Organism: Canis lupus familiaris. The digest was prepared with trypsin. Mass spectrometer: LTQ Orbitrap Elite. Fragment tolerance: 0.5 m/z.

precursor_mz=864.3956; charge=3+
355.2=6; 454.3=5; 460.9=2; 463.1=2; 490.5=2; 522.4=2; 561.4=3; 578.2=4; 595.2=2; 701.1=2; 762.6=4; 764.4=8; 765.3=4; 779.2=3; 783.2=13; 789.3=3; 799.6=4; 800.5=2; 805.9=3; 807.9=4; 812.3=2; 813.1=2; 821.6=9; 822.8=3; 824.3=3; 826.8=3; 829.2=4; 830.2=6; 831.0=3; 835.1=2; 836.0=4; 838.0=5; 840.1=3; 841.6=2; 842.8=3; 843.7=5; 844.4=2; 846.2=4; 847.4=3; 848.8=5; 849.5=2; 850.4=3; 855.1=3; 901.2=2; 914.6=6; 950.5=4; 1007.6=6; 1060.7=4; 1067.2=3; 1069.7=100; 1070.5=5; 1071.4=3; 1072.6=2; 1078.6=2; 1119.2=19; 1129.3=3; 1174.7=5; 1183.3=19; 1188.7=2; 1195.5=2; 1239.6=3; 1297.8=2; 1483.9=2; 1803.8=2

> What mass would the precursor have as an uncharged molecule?
First m/z − 1.00728, then × 3: 2590.165 Da.

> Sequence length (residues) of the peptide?
The peptide is 19 residues long.

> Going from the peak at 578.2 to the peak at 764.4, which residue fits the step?
The match is tryptophan (W): gap 186.2, residue mass 186.1.

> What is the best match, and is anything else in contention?
- ILQVPLC(cam)REDC(cam)EQWWQDC(cam)R	99%

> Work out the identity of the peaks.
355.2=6 b3; 454.3=5 b4; 460.9=2 ?; 463.1=2 ?; 490.5=2 ?; 522.4=2 ?; 561.4=3 ?; 578.2=4 y4; 595.2=2 ?; 701.1=2 ?; 762.6=4 ?; 764.4=8 y5; 765.3=4 y5 13C; 779.2=3 ?; 783.2=13 y17-H2O+++; 789.3=3 ?; 799.6=4 ?; 800.5=2 ?; 805.9=3 ?; 807.9=4 ?; 812.3=2 ?; 813.1=2 ?; 821.6=9 b13++; 822.8=3 ?; 824.3=3 b7; 826.8=3 ?; 829.2=4 ?; 830.2=6 ?; 831.0=3 ?; 835.1=2 ?; 836.0=4 ?; 838.0=5 ?; 840.1=3 ?; 841.6=2 ?; 842.8=3 ?; 843.7=5 ?; 844.4=2 ?; 846.2=4 ?; 847.4=3 ?; 848.8=5 ?; 849.5=2 ?; 850.4=3 ?; 855.1=3 ?; 901.2=2 ?; 914.6=6 b14++; 950.5=4 y6; 1007.6=6 b15++; 1060.7=4 ?; 1067.2=3 ?; 1069.7=100 y15++; 1070.5=5 ?; 1071.4=3 ?; 1072.6=2 ?; 1078.6=2 y7; 1119.2=19 y16++; 1129.3=3 b17++; 1174.7=5 ?; 1183.3=19 y17++; 1188.7=2 ?; 1195.5=2 ?; 1239.6=3 y18++; 1297.8=2 ?; 1483.9=2 ?; 1803.8=2 ?

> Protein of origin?
Folate receptor-like domain-containing protein (LOC476816, A0A8C0MV58), residues 131 to 149.

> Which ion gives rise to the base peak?
Peak m/z 1069.7 -> y15++: the last 15 residues (PLCREDCEQWWQDCR), charge 2+.

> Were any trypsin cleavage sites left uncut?
Uncut after R8; total 1.

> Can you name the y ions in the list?
y4, y5, y6, y7, y15, y16, y17 and y18.